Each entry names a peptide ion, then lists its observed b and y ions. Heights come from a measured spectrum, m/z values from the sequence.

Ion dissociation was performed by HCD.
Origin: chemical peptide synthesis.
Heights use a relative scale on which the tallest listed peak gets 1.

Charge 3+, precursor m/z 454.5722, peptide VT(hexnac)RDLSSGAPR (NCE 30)
(175.119, 0.91) (y1);
(272.172, 0.56) (y2);
(343.209, 0.11) (y3);
(400.230, 0.60) (y4);
(479.757, 0.38) (y9++);
(487.262, 0.79) (y5);
(574.294, 0.92) (y6);
(687.378, 1.00) (y7);
(802.405, 0.96) (y8)

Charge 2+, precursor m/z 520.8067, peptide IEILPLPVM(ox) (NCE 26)
(166.053, 0.61) (y1);
(243.134, 0.39) (b2);
(265.122, 0.07) (y2);
(356.218, 0.53) (b3);
(362.174, 1.00) (y3);
(469.302, 0.20) (b4);
(475.258, 0.07) (y4);
(566.355, 0.22) (b5);
(572.311, 0.57) (y5);
(679.439, 0.26) (b6);
(685.395, 0.11) (y6);
(798.479, 0.07) (y7);
(875.560, 0.09) (b8)

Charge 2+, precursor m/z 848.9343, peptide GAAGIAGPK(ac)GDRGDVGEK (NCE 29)
(129.066, 0.05) (b2);
(147.113, 0.28) (y1);
(200.103, 0.15) (b3);
(257.124, 0.78) (b4);
(276.155, 0.12) (y2);
(333.177, 0.35) (y3);
(370.208, 0.31) (b5);
(432.245, 0.75) (y4);
(441.246, 0.20) (b6);
(498.267, 0.04) (b7);
(547.272, 0.03) (y5);
(600.304, 0.20) (y11++);
(604.294, 0.03) (y6);
(628.815, 0.50) (y12++);
(664.334, 0.62) (y13++);
(720.876, 0.18) (y14++);
(749.386, 0.34) (y15++);
(760.395, 0.26) (y7);
(775.882, 0.06) (b17++);
(784.905, 0.39) (y16++);
(875.422, 0.04) (y8);
(932.443, 0.19) (y9);
(937.474, 0.05) (b11);
(1199.601, 0.50) (y11);
(1256.623, 1.00) (y12);
(1265.623, 0.57) (b14);
(1327.660, 0.94) (y13);
(1364.692, 0.11) (b15);
(1497.766, 0.04) (y15)

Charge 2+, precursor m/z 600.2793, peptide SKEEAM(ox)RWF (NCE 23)
(166.086, 0.03) (y1);
(216.134, 0.56) (b2);
(345.177, 0.20) (b3);
(352.166, 0.08) (y2);
(424.700, 0.03) (b7++);
(474.219, 0.14) (b4);
(508.267, 0.12) (y3);
(517.740, 0.68) (b8++);
(545.257, 0.08) (b5);
(556.763, 0.15) (y8++);
(655.302, 0.12) (y4);
(692.292, 0.03) (b6);
(726.339, 0.25) (y5);
(848.393, 0.08) (b7);
(855.382, 0.41) (y6);
(984.424, 1.00) (y7)

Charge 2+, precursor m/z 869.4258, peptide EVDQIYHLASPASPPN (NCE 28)
(230.114, 0.14) (y2);
(327.166, 1.00) (y3);
(414.198, 0.08) (y4);
(582.288, 0.09) (y6);
(585.288, 0.01) (b5);
(669.320, 0.02) (y7);
(885.410, 0.04) (b7);
(998.494, 0.07) (b8);
(1069.531, 0.08) (b9);
(1156.563, 0.13) (b10);
(1324.653, 0.05) (b12);
(1394.706, 0.05) (y13);
(1411.685, 0.16) (b13)